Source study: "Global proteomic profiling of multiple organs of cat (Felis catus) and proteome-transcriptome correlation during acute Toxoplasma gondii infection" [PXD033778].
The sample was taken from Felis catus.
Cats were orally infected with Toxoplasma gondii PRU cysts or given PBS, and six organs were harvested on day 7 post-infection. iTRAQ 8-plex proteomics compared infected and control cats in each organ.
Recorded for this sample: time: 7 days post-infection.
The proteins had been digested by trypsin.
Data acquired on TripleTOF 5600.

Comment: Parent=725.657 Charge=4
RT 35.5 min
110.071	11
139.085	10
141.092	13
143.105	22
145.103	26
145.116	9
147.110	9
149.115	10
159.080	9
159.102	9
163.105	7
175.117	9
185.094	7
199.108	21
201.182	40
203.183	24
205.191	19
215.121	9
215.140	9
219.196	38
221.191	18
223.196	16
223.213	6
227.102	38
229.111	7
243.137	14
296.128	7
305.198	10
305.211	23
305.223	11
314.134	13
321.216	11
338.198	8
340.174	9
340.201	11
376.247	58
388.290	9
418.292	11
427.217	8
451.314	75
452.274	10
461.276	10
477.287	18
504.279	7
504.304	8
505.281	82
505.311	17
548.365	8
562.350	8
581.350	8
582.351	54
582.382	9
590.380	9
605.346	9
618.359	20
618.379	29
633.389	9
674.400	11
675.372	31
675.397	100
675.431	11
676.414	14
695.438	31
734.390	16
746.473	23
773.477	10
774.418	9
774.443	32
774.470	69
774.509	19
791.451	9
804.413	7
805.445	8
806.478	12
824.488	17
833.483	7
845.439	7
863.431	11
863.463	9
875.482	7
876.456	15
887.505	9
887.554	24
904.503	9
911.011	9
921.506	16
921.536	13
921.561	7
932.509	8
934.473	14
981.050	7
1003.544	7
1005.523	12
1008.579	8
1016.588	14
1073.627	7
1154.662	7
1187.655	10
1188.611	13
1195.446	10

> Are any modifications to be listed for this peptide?
Yes. Modification list: an iTRAQ 8-plex tag on the N-terminus, an iTRAQ 8-plex tag on K10 and an iTRAQ 8-plex tag on K19.

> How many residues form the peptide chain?
Peptide length = 19 residues.

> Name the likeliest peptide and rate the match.
[iTRAQ8plex]-AEIGVIEGDK[iTRAQ8plex]EAASPELMK[iTRAQ8plex]
Certainty: secure, 99%

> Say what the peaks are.
305.211 (intact tag) | 314.134 (SPE internal) | 376.247 (b1) | 427.217 (SPEL internal) | 451.314 (y1) | 452.274 (y5-H2O²⁺) | 461.276 (y5²⁺) | 582.351 (y2) | 590.380 (a3) | 618.379 (b3) | 633.389 (K[iTRAQ8plex]EA internal) | 675.397 (b4) | 695.438 (y3) | 746.473 (a5) | 774.470 (b5) | 806.478 (y4-H2O) | 824.488 (y4) | 875.482 (b11²⁺) | 887.554 (b6) | 904.503 (y5-NH3) | 911.011 (b12²⁺) | 921.536 (y5) | 981.050 (b14-H2O²⁺) | 1008.579 (y6) | 1016.588 (b7) | 1073.627 (b8)

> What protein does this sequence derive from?
HP domain-containing protein (AVIL, A0ABI7X9F4), residues 203 to 221.

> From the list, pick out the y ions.
y1, y2, y3, y4, y5 and y6.